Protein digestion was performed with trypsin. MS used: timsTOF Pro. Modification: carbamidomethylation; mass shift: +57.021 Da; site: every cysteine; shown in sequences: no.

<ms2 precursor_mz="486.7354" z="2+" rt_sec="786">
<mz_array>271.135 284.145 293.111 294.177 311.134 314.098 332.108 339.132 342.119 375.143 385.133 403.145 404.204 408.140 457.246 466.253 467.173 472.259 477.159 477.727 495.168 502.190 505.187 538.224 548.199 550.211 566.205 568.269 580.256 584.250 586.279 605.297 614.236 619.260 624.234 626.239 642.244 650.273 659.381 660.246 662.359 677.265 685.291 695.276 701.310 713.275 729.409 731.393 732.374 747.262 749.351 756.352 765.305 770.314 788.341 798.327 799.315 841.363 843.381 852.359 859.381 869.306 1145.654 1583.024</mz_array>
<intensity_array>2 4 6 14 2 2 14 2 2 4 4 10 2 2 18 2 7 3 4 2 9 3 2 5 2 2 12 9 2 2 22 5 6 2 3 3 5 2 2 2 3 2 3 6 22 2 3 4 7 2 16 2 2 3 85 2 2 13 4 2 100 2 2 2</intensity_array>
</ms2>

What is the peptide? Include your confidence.
#1 LASDEYFK (confidence 0.99)

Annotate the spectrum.
293.111 int EY, 294.177 y2, 314.098 int SDE-H2O, 332.108 int SDE, 403.145 int ASDE, 408.140 int DEY, 457.246 y3, 477.727 parent-H2O^2+, 495.168 int SDEY, 568.269 y4-H2O, 586.279 y4, 701.310 y5, 788.341 y6, 841.363 y7-H2O, 859.381 y7

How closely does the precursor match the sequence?
Calc. m/z 486.7373, error -3.9 ppm.

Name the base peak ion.
m/z 859.381 is due to y7, that is, the last 7 residues (ASDEYFK), charge 1+.

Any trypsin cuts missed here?
None were missed.

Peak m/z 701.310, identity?
That's y5 at m/z 701.310, in other words the last 5 residues (DEYFK), charge 1+.